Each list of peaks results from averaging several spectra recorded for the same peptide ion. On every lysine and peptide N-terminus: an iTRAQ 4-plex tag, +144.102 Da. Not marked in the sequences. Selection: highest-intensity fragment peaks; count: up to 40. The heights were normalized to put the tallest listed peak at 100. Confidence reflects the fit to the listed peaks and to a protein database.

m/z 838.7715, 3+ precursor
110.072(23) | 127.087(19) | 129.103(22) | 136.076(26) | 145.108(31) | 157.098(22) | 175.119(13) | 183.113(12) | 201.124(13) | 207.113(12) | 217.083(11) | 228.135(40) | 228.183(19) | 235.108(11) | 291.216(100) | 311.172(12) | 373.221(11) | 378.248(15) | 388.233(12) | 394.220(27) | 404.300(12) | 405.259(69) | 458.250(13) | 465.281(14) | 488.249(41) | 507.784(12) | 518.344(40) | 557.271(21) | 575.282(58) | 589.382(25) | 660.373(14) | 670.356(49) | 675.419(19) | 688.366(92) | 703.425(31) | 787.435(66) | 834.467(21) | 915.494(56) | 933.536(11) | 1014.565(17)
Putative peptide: LDDSIVQVTSFSEVM(ox)NALNK [near certain, 99%]
Mods: oxidation on M15
Intensity explained: 73%
Fragment matches:
y1: 291.216
y2: 405.259
y3: 518.344
y4: 589.382
y5: 703.425
b2: 373.221
b3: 488.249
b4: 575.282
b5: 688.366
b6: 787.435
b7: 915.494
b8: 1014.565
y2-NH3: 388.233
b4-H2O: 557.271
b5-H2O: 670.356
a5: 660.373
int(SI-H2O): 183.113
int(SI): 201.124
int(SF-CO): 207.113
int(SE): 217.083
int(VQ): 228.135
int(SF): 235.108
cleaved tag: 145.108

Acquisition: Organism: Plasmodium falciparum. Fragmentation was carried out by HCD.